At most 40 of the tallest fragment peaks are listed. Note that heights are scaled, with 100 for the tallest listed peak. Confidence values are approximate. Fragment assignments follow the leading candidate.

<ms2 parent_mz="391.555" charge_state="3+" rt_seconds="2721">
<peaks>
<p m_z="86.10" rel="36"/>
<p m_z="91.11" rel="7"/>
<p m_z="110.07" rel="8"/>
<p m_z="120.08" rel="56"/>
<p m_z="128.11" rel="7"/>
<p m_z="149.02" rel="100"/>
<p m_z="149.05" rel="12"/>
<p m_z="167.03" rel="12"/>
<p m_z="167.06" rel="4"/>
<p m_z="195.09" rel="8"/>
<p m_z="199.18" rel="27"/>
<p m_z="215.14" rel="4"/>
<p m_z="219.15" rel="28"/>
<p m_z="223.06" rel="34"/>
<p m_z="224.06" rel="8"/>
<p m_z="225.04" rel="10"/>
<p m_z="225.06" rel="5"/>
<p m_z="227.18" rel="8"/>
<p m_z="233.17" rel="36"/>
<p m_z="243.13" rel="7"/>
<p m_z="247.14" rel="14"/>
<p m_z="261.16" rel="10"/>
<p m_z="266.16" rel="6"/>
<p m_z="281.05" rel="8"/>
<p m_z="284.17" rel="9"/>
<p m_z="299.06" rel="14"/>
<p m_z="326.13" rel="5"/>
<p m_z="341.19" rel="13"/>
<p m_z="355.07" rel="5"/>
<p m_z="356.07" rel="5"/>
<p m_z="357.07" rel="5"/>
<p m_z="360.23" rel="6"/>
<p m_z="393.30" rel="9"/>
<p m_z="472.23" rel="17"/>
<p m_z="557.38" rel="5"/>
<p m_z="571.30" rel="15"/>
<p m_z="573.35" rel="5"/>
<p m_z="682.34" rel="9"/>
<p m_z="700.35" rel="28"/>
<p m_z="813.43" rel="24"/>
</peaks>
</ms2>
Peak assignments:
y2 +HK	284.17
y3 +G	341.19
y4 +M	472.23
y7 +VEI	813.43
b2 +VF	247.14
b3 +I	360.23
y2-H2O	266.16
a2	219.15
MGH internal	326.13
L/I immonium	86.10
H immonium	110.07
F immonium	120.08
Leading candidate: VFIVEIMGHK
Assignment confidence: 0.99
Mods: none
Molecular formula: C55H89N13O13S
Backbone bonds with an ion: 5 of 9
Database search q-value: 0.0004
Residues the ladder does not order: V1-F2, V4-I6, H9-K10

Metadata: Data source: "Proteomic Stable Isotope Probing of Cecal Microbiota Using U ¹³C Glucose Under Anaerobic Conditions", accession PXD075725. Proteins extracted from anaerobic cultures, FASP trypsin digestion (30 kDa filters), desalted; 1 µg peptides on XSelect CSH C18 nanoLC, 90 min gradient, Orbitrap Fusion DDA, HCD MS2 at 30,000 resolution, 5 m/z isolation window. Sample conditions: organism: mouse cecal microbiota; treatment: 100% U-13C glucose labelling; medium: deoxygenated M9 medium with 0.3 g/L sodium thioglycolate; setting: anaerobic incubation. Proteins were cut into peptides with trypsin. Acquisition details: instrument Orbitrap Fusion Lumos, fragmentation HCD.